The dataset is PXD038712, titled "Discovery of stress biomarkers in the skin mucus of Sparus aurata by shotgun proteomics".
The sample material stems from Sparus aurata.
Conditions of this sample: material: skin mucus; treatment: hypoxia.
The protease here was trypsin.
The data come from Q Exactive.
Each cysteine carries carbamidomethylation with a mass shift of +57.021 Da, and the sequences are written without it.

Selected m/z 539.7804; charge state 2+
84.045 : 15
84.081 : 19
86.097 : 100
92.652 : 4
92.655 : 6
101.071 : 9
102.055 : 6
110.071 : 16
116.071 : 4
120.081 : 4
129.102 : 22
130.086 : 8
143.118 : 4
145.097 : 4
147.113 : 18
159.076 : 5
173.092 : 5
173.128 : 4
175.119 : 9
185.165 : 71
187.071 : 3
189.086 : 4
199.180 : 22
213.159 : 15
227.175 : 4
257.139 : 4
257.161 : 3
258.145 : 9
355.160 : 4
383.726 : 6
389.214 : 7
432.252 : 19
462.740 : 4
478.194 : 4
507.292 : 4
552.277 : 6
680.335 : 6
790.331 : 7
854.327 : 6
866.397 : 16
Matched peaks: 86.097 [imm. L/I], 185.165 [a2], 129.102 [y1-18], 84.081 [imm. K-17], 147.113 [y1], 866.397 [y7], 213.159 [b2], 84.045 [imm. E-18], 101.071 [imm. Q], 258.145 [y2-17], 130.086 [y1-17], 389.214 [y3], 552.277 [y4], 102.055 [imm. E], 680.335 [y5], 159.076 [internal GE-28], 478.194 [internal GEQY], 187.071 [internal GE], 257.161 [y2-18]
Candidates, best first:
1) LVGEQYNQK: firm
PTMs: none | Formula: C47H75N13O16 | Theoretical neutral mass: 1077.5455 Da | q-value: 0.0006 | Observed mass: 1077.546 Da | Residues the ladder does not order: L1-V2, G3-E4, N7-Q8